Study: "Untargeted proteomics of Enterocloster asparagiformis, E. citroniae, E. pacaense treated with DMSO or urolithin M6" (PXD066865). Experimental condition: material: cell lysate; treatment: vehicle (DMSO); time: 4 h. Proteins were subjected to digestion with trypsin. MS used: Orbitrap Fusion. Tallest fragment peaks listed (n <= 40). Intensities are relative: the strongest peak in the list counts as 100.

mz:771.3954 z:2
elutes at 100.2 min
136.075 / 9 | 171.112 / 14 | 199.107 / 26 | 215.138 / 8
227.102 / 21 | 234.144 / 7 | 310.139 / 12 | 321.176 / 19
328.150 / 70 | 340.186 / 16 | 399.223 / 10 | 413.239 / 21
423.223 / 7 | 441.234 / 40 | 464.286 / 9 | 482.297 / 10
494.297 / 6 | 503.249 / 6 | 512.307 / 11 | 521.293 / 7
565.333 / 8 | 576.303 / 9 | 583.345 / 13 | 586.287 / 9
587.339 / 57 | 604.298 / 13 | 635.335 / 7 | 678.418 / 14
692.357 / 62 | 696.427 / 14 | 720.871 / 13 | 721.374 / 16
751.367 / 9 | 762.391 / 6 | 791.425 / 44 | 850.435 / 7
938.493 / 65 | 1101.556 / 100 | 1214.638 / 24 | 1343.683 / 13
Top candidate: TPEIYFVGNSISSK
Confidence: 0.99
Modified residues: none | Chemical formula: C70H108N16O23 | Mass error: -0.7 ppm | Order taken from the database: S10-I11, S13-K14
Fragment matches:
1101.56 y10
328.15 b3
938.49 y9
692.36 y7
791.43 y8
441.23 b4
199.11 b2
1214.64 y11
413.24 a4
227.10 int PE
321.18 y3
340.19 int PEI
721.37 y13++ iso1
171.11 a2
720.87 y13++
604.30 b5
1343.68 y12
310.14 b3-H2O
576.30 a5
136.08 Imm-Y
751.37 b6
586.29 b5-H2O
635.34 y6
850.44 b7
423.22 b4-H2O
234.14 y2
521.29 y5
503.25 int PEIY
762.39 p-H2O++